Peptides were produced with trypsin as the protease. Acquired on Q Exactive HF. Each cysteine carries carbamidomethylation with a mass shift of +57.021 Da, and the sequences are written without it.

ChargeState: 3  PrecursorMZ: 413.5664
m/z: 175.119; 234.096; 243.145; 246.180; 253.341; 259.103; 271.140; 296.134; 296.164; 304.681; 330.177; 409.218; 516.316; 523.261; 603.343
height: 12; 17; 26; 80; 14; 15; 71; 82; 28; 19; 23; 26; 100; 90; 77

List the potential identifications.
#1 GTHINISGGGVVK (0.99)

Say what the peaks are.
246.18 y2+ | 259.10 internal-SGGG | 271.14 internal-GGGV | 296.13 b3+ | 409.22 b4+ | 516.32 y6+ | 523.26 b5+ | 603.34 y7+

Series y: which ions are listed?
y2, y6 and y7.